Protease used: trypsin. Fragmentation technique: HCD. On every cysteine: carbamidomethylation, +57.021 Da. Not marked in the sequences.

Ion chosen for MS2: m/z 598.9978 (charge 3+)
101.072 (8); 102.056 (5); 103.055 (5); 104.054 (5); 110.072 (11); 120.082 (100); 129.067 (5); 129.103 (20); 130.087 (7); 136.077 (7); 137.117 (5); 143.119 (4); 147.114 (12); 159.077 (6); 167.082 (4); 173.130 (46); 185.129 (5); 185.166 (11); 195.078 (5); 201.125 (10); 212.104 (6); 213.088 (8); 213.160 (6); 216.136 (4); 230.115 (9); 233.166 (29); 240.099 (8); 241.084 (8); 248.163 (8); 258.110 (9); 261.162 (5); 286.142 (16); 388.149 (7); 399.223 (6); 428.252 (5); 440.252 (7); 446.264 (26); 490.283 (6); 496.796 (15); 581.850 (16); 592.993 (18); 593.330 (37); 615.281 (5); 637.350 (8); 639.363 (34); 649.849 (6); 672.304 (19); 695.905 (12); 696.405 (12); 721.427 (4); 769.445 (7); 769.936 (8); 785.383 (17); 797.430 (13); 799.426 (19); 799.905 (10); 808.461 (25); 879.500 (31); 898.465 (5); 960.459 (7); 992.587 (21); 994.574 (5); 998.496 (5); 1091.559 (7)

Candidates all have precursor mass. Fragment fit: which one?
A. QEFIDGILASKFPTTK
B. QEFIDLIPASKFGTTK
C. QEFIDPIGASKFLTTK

A; QEFIDGILASKFPTTK. b and y ions matched: 15 for A, 7 for B and 7 for C.

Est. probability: 0.99
Marked peaks: y1 = 147.11 | y2 = 248.16 | y4 = 446.26 | y5 = 593.33 | y6 = 721.43 | y7 = 808.46 | y8 = 879.50 | y8(2+) = 440.25 | y9 = 992.59 | y9(2+) = 496.80 | y11(2+) = 581.85 | y12(2+) = 639.36 | y13(2+) = 695.91 | y14(2+) = 769.45 | b2 = 258.11 | y1-H2O = 129.10 | y1-NH3 = 130.09 | y4-H2O = 428.25 | b2-H2O = 240.10 | b2-NH3 = 241.08 | b3-NH3 = 388.15 | b5-H2O = 615.28 | b6-H2O = 672.30 | b7-H2O = 785.38 | b8-H2O = 898.47 | a1 = 101.07 | a2 = 230.12 | precursor-H2O(3+) = 592.99 | int(AS) = 159.08 | int(LA) = 185.13 | int(SK) = 216.14 | int(FI-CO) = 233.17 | int(FI) = 261.16 | int(IDG) = 286.14 | int(IDGI) = 399.22 | imm E = 102.06 | imm F = 120.08 | y13(2+) iso1 = 696.41